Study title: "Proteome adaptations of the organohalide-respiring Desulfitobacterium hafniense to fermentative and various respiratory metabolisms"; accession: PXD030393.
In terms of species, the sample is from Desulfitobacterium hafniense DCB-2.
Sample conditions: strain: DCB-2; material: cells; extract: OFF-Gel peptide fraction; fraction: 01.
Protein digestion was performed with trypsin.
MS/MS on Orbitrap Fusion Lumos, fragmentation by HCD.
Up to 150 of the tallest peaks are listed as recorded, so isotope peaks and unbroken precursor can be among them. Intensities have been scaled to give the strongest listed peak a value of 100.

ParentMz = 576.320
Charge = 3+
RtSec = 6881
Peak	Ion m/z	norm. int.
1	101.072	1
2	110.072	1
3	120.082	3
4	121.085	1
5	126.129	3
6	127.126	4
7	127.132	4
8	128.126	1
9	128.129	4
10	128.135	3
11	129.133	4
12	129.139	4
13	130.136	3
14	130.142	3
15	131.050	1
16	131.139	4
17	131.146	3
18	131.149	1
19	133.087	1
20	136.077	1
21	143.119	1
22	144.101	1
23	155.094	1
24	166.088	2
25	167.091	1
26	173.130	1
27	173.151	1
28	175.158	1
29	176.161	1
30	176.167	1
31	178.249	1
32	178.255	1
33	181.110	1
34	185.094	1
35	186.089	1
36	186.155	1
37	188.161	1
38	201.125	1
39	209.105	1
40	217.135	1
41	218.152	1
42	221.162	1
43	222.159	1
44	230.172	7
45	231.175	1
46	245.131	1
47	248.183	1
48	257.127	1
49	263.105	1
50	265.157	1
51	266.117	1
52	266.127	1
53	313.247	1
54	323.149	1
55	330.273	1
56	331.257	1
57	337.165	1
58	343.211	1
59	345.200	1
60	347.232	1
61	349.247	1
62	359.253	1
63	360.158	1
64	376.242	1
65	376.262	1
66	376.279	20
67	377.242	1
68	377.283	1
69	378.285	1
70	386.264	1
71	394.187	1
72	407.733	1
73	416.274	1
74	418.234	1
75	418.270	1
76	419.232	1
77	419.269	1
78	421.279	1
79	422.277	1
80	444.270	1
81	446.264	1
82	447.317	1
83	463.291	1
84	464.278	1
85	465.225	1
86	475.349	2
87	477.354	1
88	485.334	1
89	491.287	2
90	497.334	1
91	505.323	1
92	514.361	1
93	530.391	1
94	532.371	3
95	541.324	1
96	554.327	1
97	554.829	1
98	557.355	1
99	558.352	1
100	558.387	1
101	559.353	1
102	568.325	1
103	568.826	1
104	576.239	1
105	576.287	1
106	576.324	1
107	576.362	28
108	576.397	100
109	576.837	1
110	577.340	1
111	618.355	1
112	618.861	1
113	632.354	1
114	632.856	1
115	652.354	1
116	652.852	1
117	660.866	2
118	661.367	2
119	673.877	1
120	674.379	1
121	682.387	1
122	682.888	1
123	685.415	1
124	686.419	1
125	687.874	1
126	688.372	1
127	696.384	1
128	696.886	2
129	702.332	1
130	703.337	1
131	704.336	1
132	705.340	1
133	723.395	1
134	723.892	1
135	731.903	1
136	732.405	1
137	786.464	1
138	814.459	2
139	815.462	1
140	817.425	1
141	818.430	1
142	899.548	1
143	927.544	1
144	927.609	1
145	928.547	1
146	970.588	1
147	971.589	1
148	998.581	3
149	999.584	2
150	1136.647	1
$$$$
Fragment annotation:
166.09,y1
265.16,y2
345.20,b1
444.27,b2
557.36,b3
685.42,b4
814.46,b5
927.54,b6
998.58,b7
568.33,b8^2
632.35,b9^2
660.87,b10^2
696.38,b11^2
731.90,b12^2
652.35,b10-NH3^2
687.87,b11-NH3^2
723.40,b12-NH3^2
416.27,a2
786.46,a5
899.55,a6
970.59,a7
576.32,precursor^3
257.13,internal QGA
323.15,internal HQG
337.17,internal AHQ
394.19,internal AHQG
101.07,Imm-Q
110.07,Imm-H
120.08,Imm-F
230.17,cleaved tag
126.13,reporter
127.13,reporter
127.13,reporter
128.13,reporter
128.13,reporter
128.14,reporter
129.13,reporter
129.14,reporter
130.14,reporter
130.14,reporter
131.14,reporter
131.15,reporter
131.15,reporter
121.09,Imm-F+i
167.09,y1+i
231.18,cleaved tag+i
568.83,b8^2+i
632.86,b9^2+i
652.85,b10-NH3^2+i
661.37,b10^2+i
686.42,b4+i
688.37,b11-NH3^2+i
723.89,b12-NH3^2+i
815.46,b5+i
928.55,b6+i
971.59,a7+i
999.58,b7+i
Candidate: (+229.16)-DVLQELAHQGAAVF (confident, 99%)
PTMs: a TMT 6/10/11-plex tag on the N-terminus | Molecular formula: C75[13C]4H124N19[15N]O23 | Backbone bonds with an ion: 13 of 13 | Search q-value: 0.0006 | From protein: ABC transporter related (Dhaf_2557, B8FV75) | Order not fixed by the main ion series: none